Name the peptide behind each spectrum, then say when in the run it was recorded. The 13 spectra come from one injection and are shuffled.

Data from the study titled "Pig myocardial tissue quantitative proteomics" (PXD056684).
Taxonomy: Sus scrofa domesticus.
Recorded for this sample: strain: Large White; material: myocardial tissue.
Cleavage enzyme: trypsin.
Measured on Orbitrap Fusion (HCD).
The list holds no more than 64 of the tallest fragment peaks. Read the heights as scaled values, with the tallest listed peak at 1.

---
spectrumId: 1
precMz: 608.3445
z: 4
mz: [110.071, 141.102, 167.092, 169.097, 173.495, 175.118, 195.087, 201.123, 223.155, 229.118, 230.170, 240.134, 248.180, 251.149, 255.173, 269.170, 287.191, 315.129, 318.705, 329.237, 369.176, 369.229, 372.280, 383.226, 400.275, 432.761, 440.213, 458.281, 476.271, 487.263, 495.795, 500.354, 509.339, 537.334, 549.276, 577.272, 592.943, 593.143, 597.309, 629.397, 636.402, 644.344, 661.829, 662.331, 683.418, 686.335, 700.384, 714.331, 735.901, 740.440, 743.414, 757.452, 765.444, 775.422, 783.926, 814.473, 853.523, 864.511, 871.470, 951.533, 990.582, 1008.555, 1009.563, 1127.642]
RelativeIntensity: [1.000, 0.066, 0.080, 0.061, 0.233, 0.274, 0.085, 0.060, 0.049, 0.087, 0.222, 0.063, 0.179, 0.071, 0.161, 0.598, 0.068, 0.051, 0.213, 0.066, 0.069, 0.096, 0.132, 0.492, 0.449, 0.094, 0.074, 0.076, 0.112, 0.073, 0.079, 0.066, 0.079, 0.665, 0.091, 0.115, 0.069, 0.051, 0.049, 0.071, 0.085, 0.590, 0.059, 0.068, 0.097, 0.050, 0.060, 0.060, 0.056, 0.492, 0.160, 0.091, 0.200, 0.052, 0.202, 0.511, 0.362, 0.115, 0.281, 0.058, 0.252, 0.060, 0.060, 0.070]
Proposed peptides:
1. (tmt)-GIHVEVPAAEAHHLGPLQVAR, confident
Fragment matches: 110.071 = immonium H; 141.102 = int(PA-28); 169.097 = int(PA); 175.118 = y1; 201.123 = int(VE-28); 223.155 = int(IH-28); 229.118 = int(VE); 230.170 = whole tag; 240.134 = int(PAA); 251.149 = int(IH); 269.170 = b3(2+); 287.191 = b1; 318.705 = b4(2+); 369.176 = int(PAAE); 372.280 = a2; 383.226 = b5(2+); 400.275 = b2; 432.761 = b6(2+); 440.213 = int(PAAEA); 495.795 = y9(2+); 509.339 = a3; 537.334 = b3; 577.272 = int(PAAEAH); 636.402 = b4; 683.418 = y6; 740.440 = y7; 765.444 = b5; 783.926 = y15(2+); 853.523 = y8; 864.511 = b6; 990.582 = y9; 1127.642 = y10
Another precursor seems to contribute: (tmt)-VEADVAGHGQEVLIR, 3+, precursor 608.00. Ions: 458.281 = b2; 500.354 = y4; 629.397 = y5; 644.344 = b4; 743.414 = b5; 757.452 = y6; 814.473 = y7; 871.470 = b7; 951.533 = y8; 1008.555 = y9
Eluted at 77.1 min

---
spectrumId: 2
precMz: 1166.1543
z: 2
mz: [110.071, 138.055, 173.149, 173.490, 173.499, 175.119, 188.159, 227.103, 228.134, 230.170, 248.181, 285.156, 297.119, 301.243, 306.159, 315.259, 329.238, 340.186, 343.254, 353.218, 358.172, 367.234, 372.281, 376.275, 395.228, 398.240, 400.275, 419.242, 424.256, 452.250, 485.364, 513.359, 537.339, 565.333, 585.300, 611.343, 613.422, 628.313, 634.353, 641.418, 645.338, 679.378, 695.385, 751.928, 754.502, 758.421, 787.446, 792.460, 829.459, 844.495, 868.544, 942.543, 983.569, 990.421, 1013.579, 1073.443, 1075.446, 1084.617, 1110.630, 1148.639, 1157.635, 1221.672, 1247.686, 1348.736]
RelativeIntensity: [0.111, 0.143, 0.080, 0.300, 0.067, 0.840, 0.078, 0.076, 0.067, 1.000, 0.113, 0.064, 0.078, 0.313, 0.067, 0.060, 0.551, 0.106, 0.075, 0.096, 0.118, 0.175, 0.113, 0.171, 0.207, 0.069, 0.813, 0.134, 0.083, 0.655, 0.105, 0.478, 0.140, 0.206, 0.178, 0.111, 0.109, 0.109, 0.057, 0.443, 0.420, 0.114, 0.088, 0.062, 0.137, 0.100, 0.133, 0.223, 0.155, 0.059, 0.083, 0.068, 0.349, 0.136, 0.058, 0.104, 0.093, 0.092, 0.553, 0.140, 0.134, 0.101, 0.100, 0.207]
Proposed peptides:
1. (tmt)-VAIQLNDTHPALAIPELMR, confident
Fragment matches: 110.071 = immonium H; 175.119 = y1; 227.103 = int(PE); 228.134 = int(LN); 230.170 = whole tag; 301.243 = a1; 306.159 = y2; 329.238 = b1; 340.186 = int(IPE); 353.218 = int(PALA); 372.281 = a2; 400.275 = b2; 419.242 = y3; 485.364 = a3; 513.359 = b3; 611.343 = b9(2+); 613.422 = a4; 628.313 = y5-17; 641.418 = b4; 645.338 = y5; 695.385 = b11(2+); 751.928 = b12(2+); 754.502 = b5; 758.421 = y6; 787.446 = b13(2+); 829.459 = y7; 868.544 = b6; 942.543 = y8; 983.569 = b7; 1013.579 = y9; 1084.617 = b8; 1110.630 = y10; 1157.635 = precursor-17(2+); 1221.672 = b9; 1247.686 = y11; 1348.736 = y12
Eluted at 189.7 min

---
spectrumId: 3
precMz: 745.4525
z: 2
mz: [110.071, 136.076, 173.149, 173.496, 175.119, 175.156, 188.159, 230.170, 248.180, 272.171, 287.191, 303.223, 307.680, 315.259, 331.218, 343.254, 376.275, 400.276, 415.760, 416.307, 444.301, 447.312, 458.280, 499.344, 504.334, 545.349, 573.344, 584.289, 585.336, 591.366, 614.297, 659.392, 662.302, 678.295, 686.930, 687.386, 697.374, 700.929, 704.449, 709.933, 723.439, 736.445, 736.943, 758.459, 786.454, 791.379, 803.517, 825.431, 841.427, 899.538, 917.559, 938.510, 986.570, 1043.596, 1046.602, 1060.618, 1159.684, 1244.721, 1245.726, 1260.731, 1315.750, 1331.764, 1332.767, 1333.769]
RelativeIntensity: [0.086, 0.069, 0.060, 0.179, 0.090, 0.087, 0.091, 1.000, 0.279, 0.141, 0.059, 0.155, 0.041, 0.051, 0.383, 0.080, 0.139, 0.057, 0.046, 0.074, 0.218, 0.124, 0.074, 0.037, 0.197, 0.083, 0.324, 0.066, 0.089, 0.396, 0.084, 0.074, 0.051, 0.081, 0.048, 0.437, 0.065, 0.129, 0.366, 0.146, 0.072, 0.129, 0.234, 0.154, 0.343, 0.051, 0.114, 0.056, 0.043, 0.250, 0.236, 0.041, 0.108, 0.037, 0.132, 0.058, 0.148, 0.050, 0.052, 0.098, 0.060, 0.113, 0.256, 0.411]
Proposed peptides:
1. (tmt)-TLENVLSGK(tmt)A, confident
Fragment matches: 230.170 = whole tag; 303.223 = a1; 331.218 = b1; 416.307 = a2; 444.301 = b2; 447.312 = y2; 504.334 = y3; 545.349 = a3; 573.344 = b3; 591.366 = y4; 659.392 = a4; 687.386 = b4; 700.929 = b9(2+); 704.449 = y5; 736.445 = precursor-18(2+); 736.943 = precursor-17(2+); 758.459 = a5; 786.454 = b5; 803.517 = y6; 899.538 = b6; 917.559 = y7; 986.570 = b7; 1043.596 = b8; 1046.602 = y8; 1159.684 = y9
Another precursor seems to contribute: (tmt)-M(ox)EGDLNEMEIQLSHANR, 3+, precursor 744.69. Ions: 175.119 = y1; 584.289 = y5; 678.295 = b4; 697.374 = y6; 791.379 = b5; 825.431 = y7; 938.510 = y8
Eluted at 113.9 min

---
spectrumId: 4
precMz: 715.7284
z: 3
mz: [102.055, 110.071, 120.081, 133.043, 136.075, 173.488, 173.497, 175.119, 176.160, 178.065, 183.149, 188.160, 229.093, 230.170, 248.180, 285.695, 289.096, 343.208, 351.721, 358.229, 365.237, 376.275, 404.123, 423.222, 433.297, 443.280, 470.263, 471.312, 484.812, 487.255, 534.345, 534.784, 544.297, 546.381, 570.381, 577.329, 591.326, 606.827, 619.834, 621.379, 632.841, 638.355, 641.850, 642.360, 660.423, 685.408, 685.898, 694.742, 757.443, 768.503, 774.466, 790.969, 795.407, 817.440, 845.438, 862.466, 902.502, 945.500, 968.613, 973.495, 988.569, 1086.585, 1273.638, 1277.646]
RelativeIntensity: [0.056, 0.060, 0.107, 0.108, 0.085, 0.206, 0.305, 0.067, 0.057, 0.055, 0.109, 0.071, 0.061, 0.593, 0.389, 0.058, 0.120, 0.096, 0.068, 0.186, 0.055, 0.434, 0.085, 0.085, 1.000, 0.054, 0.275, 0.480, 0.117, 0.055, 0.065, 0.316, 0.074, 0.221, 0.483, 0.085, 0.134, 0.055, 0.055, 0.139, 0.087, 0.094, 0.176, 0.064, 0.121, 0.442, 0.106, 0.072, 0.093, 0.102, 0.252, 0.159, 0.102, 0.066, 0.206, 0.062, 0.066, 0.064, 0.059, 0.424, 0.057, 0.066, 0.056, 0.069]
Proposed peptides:
1. (tmt)-QIVDC(cam)QLADVNNIGK(tmt), confident
Fragment matches: 133.043 = immonium C(cam); 229.093 = int(NN); 230.170 = whole tag; 289.096 = int(C(cam)Q); 358.229 = b1; 376.275 = y1; 404.123 = int(DC(cam)Q); 433.297 = y2; 471.312 = b2; 546.381 = y3; 570.381 = b3; 642.360 = y10-17(2+); 660.423 = y4; 685.408 = b4; 757.443 = y5-17; 774.466 = y5; 817.440 = a5; 845.438 = b5; 945.500 = a6; 973.495 = b6; 988.569 = y7; 1086.585 = b7
Eluted at 133.3 min

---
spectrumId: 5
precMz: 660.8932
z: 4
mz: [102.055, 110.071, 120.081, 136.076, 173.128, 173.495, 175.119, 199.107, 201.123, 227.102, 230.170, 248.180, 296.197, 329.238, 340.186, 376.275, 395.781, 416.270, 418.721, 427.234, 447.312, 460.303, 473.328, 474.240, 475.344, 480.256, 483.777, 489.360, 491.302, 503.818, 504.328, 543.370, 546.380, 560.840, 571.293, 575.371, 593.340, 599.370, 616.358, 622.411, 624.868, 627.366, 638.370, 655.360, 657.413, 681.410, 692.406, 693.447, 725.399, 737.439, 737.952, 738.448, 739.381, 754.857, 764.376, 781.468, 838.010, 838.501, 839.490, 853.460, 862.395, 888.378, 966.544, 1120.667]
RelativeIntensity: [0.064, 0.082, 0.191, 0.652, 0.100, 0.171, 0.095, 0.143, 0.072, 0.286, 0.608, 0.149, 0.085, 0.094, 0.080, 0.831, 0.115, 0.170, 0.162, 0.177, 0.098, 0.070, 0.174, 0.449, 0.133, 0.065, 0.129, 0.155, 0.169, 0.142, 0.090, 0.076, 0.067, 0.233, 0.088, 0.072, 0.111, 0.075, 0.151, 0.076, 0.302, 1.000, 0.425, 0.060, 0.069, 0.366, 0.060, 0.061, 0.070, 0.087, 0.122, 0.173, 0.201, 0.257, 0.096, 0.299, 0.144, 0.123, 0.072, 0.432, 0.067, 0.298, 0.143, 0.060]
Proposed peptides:
1. (tmt)-VSPNPELLSLLQNSEGK(tmt)K(tmt), confident
Fragment matches: 102.055 = immonium E; 230.170 = whole tag; 329.238 = b1; 340.186 = int(PEL); 376.275 = y1; 395.781 = y3(2+); 416.270 = b2; 460.303 = y4(2+); 503.818 = y5(2+); 560.840 = y6(2+); 599.370 = a4; 616.358 = y7-17(2+); 624.868 = y7(2+); 627.366 = b4; 681.410 = y8(2+); 737.952 = y9(2+); 738.448 = y9(2+) isotope; 781.468 = y10(2+); 838.010 = y11(2+); 853.460 = b6; 966.544 = b7; 1120.667 = y6
Eluted at 173.6 min

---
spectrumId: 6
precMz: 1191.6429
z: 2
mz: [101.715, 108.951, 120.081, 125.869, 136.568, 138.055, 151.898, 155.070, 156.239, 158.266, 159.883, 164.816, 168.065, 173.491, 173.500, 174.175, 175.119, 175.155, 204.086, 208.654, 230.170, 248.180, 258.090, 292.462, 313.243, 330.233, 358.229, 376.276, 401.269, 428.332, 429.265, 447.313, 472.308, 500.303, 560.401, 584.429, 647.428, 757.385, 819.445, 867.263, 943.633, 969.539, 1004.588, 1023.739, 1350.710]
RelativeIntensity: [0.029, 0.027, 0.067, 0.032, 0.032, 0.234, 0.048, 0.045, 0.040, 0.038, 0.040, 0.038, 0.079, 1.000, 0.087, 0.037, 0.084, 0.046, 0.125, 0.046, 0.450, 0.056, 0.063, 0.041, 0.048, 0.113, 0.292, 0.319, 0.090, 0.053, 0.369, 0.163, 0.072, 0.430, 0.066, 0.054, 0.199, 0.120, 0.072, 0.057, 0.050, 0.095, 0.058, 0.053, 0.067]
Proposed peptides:
1. (tmt)-QAAPC(cam)VLFFDELDSIAK(tmt), confident
Fragment matches: 120.081 = immonium F; 230.170 = whole tag; 258.090 = int(PC(cam)); 330.233 = a1; 358.229 = b1; 376.276 = y1; 401.269 = a2; 429.265 = b2; 447.313 = y2; 472.308 = a3; 500.303 = b3; 560.401 = y3; 647.428 = y4; 757.385 = b5; 969.539 = b7; 1004.588 = y7
Eluted at 279.0 min

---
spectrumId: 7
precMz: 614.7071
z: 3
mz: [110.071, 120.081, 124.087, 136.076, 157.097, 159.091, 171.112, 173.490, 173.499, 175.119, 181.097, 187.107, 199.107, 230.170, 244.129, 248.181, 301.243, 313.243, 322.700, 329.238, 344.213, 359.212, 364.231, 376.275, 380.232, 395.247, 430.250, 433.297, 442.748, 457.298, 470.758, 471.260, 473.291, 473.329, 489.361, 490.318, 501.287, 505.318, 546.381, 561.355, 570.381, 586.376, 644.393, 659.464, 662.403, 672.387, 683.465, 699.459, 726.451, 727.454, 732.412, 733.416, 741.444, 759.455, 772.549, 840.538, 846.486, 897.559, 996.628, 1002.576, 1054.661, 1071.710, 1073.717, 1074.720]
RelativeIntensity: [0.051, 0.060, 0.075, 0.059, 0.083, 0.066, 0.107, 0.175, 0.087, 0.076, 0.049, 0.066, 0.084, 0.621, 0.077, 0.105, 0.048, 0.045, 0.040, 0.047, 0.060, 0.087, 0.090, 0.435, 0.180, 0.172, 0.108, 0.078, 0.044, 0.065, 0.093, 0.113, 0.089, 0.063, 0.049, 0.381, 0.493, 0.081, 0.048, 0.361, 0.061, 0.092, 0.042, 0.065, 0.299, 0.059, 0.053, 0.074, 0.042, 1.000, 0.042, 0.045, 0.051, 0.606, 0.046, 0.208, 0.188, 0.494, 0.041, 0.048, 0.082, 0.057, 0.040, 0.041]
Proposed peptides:
1. (tmt)-EAALILGVSPTANK(tmt), confident
Fragment matches: 157.097 = int(GV); 171.112 = int(LG); 181.097 = int(PT-18); 187.107 = int(VS); 199.107 = int(PT); 230.170 = whole tag; 244.129 = int(GVS); 322.700 = y4-18(2+); 359.212 = b1; 376.275 = y1; 380.232 = y5(2+); 430.250 = b2; 473.291 = a3; 490.318 = y2; 501.287 = b3; 561.355 = y3; 644.393 = y4-18; 662.403 = y4; 699.459 = a5; 727.454 = b5; 741.444 = y5-18; 759.455 = y5; 840.538 = b6; 846.486 = y6; 897.559 = b7; 996.628 = b8; 1002.576 = y8
Eluted at 143.8 min

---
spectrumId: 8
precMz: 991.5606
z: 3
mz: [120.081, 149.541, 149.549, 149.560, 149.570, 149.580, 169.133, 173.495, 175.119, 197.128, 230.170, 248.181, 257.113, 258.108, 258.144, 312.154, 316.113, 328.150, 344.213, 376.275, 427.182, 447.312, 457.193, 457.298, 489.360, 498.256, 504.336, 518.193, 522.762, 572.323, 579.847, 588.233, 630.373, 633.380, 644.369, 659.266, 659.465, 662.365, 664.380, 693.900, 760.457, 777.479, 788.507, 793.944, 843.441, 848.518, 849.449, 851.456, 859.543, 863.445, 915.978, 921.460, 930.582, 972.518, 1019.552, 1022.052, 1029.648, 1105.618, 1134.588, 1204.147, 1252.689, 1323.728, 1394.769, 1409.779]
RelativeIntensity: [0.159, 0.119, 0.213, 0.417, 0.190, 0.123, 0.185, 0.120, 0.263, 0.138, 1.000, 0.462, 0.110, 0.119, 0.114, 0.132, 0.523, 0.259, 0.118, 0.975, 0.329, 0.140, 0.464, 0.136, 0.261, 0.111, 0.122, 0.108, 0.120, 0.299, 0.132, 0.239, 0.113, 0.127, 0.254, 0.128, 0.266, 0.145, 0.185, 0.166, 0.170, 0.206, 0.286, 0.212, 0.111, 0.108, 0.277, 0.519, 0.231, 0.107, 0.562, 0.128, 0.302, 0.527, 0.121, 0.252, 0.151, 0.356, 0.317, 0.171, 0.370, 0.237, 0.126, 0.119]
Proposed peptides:
1. (tmt)-NLDTQK(tmt)EVAEDELVAAEGLLK(tmt), confident
Fragment matches: 230.170 = whole tag; 258.108 = int(AEG); 316.113 = int(AED); 344.213 = b1; 376.275 = y1; 457.298 = b2; 489.360 = y2; 572.323 = b3; 579.847 = b6(2+); 644.369 = b7(2+); 659.465 = y4; 693.900 = b8(2+); 788.507 = y5; 793.944 = b10(2+); 851.456 = b11(2+); 859.543 = y6; 915.978 = b12(2+); 930.582 = y7; 972.518 = b13(2+); 1022.052 = b14(2+); 1029.648 = y8
Eluted at 226.0 min

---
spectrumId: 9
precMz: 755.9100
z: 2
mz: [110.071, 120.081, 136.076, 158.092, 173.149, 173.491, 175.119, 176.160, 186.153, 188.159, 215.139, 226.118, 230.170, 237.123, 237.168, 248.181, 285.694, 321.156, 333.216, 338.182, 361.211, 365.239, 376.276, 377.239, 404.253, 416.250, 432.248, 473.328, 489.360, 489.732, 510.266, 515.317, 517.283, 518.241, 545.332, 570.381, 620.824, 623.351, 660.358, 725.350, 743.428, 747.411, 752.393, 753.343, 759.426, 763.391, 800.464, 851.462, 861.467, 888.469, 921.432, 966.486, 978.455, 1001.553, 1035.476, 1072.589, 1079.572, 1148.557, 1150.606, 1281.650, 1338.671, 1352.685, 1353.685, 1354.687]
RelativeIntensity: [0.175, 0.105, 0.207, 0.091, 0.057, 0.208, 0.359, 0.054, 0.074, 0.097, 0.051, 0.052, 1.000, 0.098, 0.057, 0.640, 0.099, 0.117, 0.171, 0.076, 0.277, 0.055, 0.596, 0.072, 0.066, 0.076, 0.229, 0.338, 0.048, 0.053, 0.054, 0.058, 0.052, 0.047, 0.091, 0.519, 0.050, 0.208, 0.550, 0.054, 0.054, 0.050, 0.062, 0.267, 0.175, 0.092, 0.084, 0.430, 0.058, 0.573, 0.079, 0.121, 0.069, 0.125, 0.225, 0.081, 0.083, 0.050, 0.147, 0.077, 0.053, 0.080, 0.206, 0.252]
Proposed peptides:
1. (tmt)-MALDVEIATYR, confident
Fragment matches: 136.076 = immonium Y; 158.092 = y1-17; 175.119 = y1; 230.170 = whole tag; 321.156 = y2-17; 333.216 = a1; 338.182 = y2; 361.211 = b1; 404.253 = a2; 432.248 = b2; 510.266 = y4; 545.332 = b3; 623.351 = y5; 660.358 = b4; 752.393 = y6; 759.426 = b5; 851.462 = y7; 888.469 = b6; 966.486 = y8; 1001.553 = b7; 1072.589 = b8; 1079.572 = y9; 1150.606 = y10
Eluted at 147.5 min

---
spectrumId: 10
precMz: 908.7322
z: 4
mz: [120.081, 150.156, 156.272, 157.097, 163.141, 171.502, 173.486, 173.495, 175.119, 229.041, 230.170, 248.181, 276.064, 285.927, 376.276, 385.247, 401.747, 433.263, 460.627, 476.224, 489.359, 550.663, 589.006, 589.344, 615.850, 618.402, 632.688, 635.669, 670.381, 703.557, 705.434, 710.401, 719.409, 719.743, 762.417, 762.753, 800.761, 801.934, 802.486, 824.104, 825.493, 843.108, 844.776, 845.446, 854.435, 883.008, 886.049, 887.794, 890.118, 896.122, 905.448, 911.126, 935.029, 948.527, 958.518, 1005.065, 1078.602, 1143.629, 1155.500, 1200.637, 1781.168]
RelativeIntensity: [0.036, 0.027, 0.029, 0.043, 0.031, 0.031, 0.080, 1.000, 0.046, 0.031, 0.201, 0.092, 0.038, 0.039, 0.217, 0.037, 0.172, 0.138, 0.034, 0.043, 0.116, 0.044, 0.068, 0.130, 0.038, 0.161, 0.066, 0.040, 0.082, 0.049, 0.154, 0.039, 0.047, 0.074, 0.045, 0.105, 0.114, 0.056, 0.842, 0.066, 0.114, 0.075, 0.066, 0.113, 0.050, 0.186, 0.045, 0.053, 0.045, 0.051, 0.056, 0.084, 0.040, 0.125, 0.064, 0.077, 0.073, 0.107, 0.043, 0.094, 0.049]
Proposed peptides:
1. (tmt)-YK(tmt)DLAQK(tmt)DDMIFEDC(cam)GNVPSELK(tmt), confident
Fragment matches: 120.081 = immonium F; 230.170 = whole tag; 276.064 = int(DC(cam)); 376.276 = y1; 401.747 = y5(2+); 433.263 = b3(2+); 489.359 = y2; 550.663 = b8(3+); 589.006 = b9(3+); 589.344 = b9(3+) isotope; 618.402 = y3; 632.688 = b10(3+); 670.381 = b11(3+); 705.434 = y4; 719.409 = b12(3+); 719.743 = b12(3+) isotope; 762.417 = b13(3+); 762.753 = b13(3+) isotope; 800.761 = b14(3+); 802.486 = y5; 825.493 = b8(2+); 883.008 = b9(2+); 911.126 = b17(3+); 948.527 = b10(2+); 1005.065 = b11(2+); 1078.602 = b12(2+); 1200.637 = b14(2+)
Eluted at 151.3 min

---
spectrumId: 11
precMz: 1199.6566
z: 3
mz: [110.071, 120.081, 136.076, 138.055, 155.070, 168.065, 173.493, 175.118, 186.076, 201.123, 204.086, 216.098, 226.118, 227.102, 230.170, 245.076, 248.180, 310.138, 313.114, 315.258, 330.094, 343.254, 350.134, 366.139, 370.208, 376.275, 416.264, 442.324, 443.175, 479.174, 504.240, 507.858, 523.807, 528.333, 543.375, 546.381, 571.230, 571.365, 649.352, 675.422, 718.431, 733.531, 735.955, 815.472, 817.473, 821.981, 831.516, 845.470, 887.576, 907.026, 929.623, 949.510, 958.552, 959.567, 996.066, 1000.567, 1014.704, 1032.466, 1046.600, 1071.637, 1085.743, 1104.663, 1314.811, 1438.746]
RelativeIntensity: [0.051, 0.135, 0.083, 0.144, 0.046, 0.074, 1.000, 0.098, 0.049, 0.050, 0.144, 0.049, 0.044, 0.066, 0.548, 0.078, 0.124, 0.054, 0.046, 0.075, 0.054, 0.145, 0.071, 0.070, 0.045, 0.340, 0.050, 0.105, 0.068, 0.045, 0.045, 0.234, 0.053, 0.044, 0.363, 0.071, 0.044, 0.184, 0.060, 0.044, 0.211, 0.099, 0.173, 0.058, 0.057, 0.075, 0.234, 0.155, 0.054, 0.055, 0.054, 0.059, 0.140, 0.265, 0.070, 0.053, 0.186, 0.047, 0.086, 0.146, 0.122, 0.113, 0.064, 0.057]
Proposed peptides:
1. (tmt)-IVEFLQSFDEITAMTGDGVNDAPALK(tmt)K(tmt), confident
Fragment matches: 120.081 = immonium F; 216.098 = int(QS); 230.170 = whole tag; 245.076 = int(DE); 315.258 = a1; 343.254 = b1; 350.134 = int(SFD); 376.275 = y1; 442.324 = b2; 479.174 = int(SFDE); 507.858 = y5(2+); 543.375 = y6(2+); 571.365 = b3; 718.431 = b4; 733.531 = y2; 735.955 = y10(2+); 821.981 = y12(2+); 831.516 = b5; 959.567 = b6; 1014.704 = y5; 1046.600 = b7; 1085.743 = y6; 1314.811 = y8
Eluted at 311.0 min

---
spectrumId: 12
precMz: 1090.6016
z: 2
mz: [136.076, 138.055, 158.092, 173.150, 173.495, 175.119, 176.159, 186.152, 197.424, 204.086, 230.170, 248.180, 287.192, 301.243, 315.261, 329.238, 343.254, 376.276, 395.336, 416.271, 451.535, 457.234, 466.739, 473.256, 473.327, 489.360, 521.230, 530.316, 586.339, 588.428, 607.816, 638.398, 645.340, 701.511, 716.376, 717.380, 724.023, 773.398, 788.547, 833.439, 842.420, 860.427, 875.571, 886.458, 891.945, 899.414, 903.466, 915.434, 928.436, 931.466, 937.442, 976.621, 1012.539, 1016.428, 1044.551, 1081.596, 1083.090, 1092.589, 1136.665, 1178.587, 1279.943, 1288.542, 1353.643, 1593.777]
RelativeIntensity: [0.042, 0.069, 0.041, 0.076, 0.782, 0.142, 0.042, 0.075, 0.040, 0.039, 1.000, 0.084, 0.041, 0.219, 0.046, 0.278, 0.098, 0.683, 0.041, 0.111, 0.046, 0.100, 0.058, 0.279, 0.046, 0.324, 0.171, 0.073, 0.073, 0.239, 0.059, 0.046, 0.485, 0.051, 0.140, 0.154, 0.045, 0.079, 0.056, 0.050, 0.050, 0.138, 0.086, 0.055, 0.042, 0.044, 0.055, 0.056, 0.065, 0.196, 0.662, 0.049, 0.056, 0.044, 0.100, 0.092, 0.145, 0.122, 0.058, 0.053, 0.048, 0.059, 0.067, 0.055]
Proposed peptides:
1. (tmt)-VSNDAGSALC(cam)TSSIVIK(tmt), confident
Fragment matches: 230.170 = whole tag; 301.243 = a1; 329.238 = b1; 376.276 = y1; 416.271 = b2; 489.360 = y2; 530.316 = b3; 588.428 = y3; 645.340 = b4; 701.511 = y4; 716.376 = b5; 773.398 = b6; 788.547 = y5; 842.420 = b7-18; 860.427 = b7; 875.571 = y6; 931.466 = b8; 976.621 = y7; 1044.551 = b9; 1081.596 = precursor-18(2+); 1136.665 = y8
Eluted at 131.8 min

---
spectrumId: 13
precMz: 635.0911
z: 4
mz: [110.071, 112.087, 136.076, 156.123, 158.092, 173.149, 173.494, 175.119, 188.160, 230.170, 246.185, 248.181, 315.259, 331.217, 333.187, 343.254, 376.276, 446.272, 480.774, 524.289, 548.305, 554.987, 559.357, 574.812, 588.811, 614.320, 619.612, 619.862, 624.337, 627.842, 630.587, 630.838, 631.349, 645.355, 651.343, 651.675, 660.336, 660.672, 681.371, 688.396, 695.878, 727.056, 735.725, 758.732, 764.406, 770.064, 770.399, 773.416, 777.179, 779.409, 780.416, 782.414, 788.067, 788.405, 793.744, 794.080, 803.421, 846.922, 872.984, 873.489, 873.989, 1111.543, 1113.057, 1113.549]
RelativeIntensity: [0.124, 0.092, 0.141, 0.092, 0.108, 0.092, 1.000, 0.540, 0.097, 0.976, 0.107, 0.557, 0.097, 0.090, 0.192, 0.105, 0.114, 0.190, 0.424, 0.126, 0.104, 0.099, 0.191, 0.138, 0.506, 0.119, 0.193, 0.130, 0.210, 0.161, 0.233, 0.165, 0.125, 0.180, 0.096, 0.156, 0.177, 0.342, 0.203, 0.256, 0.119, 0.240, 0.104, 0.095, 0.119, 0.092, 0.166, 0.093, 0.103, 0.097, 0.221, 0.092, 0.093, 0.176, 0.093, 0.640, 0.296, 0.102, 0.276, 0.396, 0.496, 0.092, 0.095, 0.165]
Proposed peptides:
1. (tmt)-EEK(tmt)DSEITSTRDELLSAR, confident
Fragment matches: 112.087 = immonium R-17; 158.092 = y1-17; 175.119 = y1; 230.170 = whole tag; 331.217 = a1; 333.187 = y3; 446.272 = y4; 480.774 = b4(2+); 524.289 = b5(2+); 559.357 = y5; 588.811 = b6(2+); 630.587 = precursor-18(4+); 630.838 = precursor-17(4+); 645.355 = b7(2+); 660.336 = b13(3+); 660.672 = b13(3+) isotope; 681.371 = y12(2+); 688.396 = y6; 695.878 = b8(2+); 727.056 = y17(3+); 735.725 = b15(3+); 788.405 = b17(3+); 803.421 = y7; 846.922 = y15(2+)
Eluted at 69.8 min